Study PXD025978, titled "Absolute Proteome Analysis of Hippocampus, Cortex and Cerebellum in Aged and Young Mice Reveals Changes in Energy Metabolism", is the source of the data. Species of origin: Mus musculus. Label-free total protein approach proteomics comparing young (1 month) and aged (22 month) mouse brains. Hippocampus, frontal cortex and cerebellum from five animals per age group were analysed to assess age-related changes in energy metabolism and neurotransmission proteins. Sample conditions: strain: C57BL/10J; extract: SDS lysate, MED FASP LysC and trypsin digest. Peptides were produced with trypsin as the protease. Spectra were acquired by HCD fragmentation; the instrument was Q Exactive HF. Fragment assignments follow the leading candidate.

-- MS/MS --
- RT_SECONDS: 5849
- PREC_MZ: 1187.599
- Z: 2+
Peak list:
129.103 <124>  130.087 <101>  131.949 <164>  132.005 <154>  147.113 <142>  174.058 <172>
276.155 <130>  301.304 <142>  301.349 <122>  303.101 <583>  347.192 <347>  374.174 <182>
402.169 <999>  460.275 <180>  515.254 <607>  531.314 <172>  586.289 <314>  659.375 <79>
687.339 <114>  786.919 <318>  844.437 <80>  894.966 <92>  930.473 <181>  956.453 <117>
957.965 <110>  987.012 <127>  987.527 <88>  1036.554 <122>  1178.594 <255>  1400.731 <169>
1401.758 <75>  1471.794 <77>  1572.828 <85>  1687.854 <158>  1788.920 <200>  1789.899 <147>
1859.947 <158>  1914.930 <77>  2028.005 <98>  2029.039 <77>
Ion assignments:
y1+	147.113
y2+	276.155
y3+	347.192
y4+	460.275
y5+	531.314
y6+	659.375
y12+	1400.731
y13+	1471.794
y14+	1572.828
y14++	786.919
y15+	1687.854
y15++	844.437
y16+	1788.920
y16++	894.966
y17+	1859.947
y17++	930.473
y18++	987.012
y19++	1036.554
b1+	174.058
b2+	303.101
b3+	402.169
b4+	515.254
b5+	586.289
b6+	687.339
b17+	1914.930
b17++	957.965
b18+	2028.005
y1-H2O+	129.103
y1-NH3+	130.087
b9-H2O+	956.453
a3+	374.174
parent-H2O++	1178.594
Matches:
* (ac)-MEVLATDTASQQERLQAIAEK: 99%
Calculated monoisotopic mass: 2373.1846 Da
Taxon: Mus musculus